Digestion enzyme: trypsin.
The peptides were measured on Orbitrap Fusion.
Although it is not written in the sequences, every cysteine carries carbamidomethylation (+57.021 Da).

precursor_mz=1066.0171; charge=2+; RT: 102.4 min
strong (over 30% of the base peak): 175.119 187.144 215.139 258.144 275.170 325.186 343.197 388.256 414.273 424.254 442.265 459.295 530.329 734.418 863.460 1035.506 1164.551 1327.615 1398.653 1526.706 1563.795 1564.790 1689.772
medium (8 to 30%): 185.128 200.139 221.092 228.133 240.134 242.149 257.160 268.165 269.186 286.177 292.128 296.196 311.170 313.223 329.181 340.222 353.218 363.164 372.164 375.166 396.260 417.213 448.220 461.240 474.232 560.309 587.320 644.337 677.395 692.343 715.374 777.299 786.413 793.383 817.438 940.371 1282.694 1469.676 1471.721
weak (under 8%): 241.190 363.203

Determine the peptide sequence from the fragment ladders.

Precursor m/z = 1066.0171, charge = 2+, neutral mass = 2130.020 Da.

The y ions, taken from the C-terminus, build up from water plus a proton (19.018):
y2 275.170: +256.152 = possibly K + Q
y3 388.256: +113.086 = L/I
y4 459.295: +71.039 = A
y5 530.329: +71.034 = A
y6 677.395: +147.066 = F
y7 734.418: +57.023 = G
y8 863.460: +129.042 = E
y10 1035.506: +172.046 = possibly D + G
y11 1164.551: +129.045 = E
y12 1327.615: +163.064 = Y
y13 1398.653: +71.038 = A
y14 1469.676: +71.023 = A
y15 1526.706: +57.030 = G
y16 1689.772: +163.066 = Y
From: last y ion; to: whole peptide (MH+); difference: 441.25 = a gap of unknown composition

From a start of one proton (1.007), the b ions read from the N-terminal end:
b2 215.139: +214.132 = possibly L/I + T
b3 286.177: +71.038 = A
b4 343.197: +57.020 = G
b5 442.265: +99.068 = V

Result: <214.132>AGVYGAAYE<172.046>EGFAAL<256.152>, incomplete where a mass is shown. Leu and Ile weigh the same, so both are written L.

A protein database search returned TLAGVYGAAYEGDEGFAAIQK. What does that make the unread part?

214.132 Da is TL, whose residues add up to 214.132.
172.046 Da is GD, whose residues add up to 172.048.
256.152 Da is QK, whose residues add up to 256.154.
Peptide mass: 2130.027 Da (calculated).

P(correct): 99%
Fragment ions: 185.128 (int(LA)); 187.144 (a2+); 215.139 (b2+); 221.092 (int(YG)); 228.133 (int(AGV)); 242.149 (int(IQ)); 257.160 (y2-H2O+); 258.144 (y2-NH3+); 268.165 (b3-H2O+); 275.170 (y2+); 286.177 (b3+); 292.128 (int(YGA)); 325.186 (b4-H2O+); 343.197 (b4+); 363.164 (int(YGAA)); 388.256 (y3+); 414.273 (a5+); 424.254 (b5-H2O+); 442.265 (b5+); 459.295 (y4+); 530.329 (y5+); 587.320 (b6-H2O+); 644.337 (b7-H2O+); 677.395 (y6+); 715.374 (b8-H2O+); 734.418 (y7+); 786.413 (b9-H2O+); 863.460 (y8+); 1035.506 (y10+); 1164.551 (y11+); 1327.615 (y12+); 1398.653 (y13+); 1469.676 (y14+); 1526.706 (y15+); 1689.772 (y16+)